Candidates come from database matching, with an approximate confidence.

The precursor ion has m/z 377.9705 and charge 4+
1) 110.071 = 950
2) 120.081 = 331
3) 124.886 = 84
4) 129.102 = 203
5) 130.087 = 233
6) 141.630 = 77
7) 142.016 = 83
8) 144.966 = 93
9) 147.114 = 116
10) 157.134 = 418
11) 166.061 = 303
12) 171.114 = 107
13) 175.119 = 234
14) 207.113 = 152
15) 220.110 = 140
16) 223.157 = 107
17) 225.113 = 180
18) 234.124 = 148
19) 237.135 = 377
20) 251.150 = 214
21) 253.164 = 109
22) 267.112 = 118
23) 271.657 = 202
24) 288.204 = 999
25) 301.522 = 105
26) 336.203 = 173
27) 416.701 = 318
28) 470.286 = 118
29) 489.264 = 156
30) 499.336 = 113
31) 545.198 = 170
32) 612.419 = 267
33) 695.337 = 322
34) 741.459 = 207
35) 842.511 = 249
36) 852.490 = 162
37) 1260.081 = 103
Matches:
#1 VVHSFPTEIRPVK (0.95)
Mods: none; Mass error: +1.2 ppm; Bond coverage: 7 of 12; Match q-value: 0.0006; Neutral mass: 1507.853 Da; Residues the ladder does not order: V1-H3, S4-F5, R10-V12
Fragment ions:
| m/z | ion |
|---|---|
| 110.07 | Imm-H |
| 120.08 | Imm-F |
| 129.10 | y1-H2O |
| 130.09 | y1-NH3 |
| 147.11 | y1 |
| 336.20 | b3 |
| 470.29 | y8++ |
| 499.34 | y4 |
| 612.42 | y5 |
| 741.46 | y6 |
| 842.51 | y7 |

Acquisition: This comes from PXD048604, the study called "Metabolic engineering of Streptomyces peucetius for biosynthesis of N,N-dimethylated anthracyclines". Source species: Streptomyces peucetius subsp. caesius. Peptides were generated by digestion with trypsin. The measurements used Q Exactive HF as the mass spectrometer and HCD for fragmentation.